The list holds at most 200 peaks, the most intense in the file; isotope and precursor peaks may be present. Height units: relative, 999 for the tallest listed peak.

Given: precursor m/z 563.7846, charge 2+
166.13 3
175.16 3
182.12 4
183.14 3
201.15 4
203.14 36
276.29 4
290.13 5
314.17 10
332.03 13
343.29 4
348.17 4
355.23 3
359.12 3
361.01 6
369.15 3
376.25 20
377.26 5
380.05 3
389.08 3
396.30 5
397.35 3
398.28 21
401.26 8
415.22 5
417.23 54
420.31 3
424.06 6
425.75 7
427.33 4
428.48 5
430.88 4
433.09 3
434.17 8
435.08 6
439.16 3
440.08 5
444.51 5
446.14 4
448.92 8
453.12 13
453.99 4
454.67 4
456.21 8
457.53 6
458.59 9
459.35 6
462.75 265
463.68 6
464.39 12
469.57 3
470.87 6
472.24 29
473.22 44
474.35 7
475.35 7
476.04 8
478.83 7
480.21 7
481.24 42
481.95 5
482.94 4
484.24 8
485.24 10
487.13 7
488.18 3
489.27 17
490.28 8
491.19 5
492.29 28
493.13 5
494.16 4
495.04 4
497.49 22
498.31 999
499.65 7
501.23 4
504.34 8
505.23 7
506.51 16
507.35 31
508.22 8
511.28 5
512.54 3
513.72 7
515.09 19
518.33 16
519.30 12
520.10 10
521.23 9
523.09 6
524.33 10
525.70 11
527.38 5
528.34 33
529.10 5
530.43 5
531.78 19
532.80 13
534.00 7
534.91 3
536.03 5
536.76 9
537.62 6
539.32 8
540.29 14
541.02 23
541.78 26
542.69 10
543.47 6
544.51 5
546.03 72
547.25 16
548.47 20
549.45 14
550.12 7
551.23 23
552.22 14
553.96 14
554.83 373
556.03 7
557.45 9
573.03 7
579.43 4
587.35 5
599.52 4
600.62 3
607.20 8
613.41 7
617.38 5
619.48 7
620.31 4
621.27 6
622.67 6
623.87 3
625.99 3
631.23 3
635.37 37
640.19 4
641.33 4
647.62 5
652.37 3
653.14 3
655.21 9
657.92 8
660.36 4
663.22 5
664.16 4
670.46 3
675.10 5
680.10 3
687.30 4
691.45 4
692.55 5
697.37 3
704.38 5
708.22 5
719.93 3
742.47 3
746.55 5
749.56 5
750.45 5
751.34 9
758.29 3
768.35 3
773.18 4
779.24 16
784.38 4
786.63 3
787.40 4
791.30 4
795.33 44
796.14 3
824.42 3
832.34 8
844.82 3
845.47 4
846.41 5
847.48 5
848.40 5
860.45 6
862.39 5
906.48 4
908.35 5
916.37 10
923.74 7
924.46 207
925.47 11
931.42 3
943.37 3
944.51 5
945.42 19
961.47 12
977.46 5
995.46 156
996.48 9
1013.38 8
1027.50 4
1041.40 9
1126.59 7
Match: [+229.1629]-LEYC[+57.0215]EAL
Confidence: 99%
Other possibilities: none
Calculated mass: 1125.5579 Da; Precursor error: -2.9 ppm; Bond coverage: 5 of 6; From protein: Aspartate--tRNA ligase, cytoplasmic (Dars1, P15178); Protein's organism: Rattus norvegicus; Observed mass: 1125.555 Da; Cleavage: one end was not made by the enzyme; Order not fixed by the main ion series: L1-E2
Peak identities: 203.14 -> y2, 492.29 -> y4, 472.24 -> b2, 635.37 -> b3, 795.33 -> b4, 924.46 -> b5, 995.46 -> b6, 554.83 -> precursor-H2O++, 493.13 -> y4 M+1, 796.14 -> b4 M+1, 925.47 -> b5 M+1, 996.48 -> b6 M+1

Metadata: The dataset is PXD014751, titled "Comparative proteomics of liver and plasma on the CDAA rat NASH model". The sample derives from Rattus norvegicus. Experimental condition: strain: Han Wistar (RjHan:WI); time: 12 weeks on diet; diet: CDAA and CSAA animals mixed in one TMT plex. The peptides come from proteins digested with trypsin. Instrument and fragmentation method: Orbitrap Fusion Lumos, CID. MS2 resolution: low (0.5 m/z tolerance).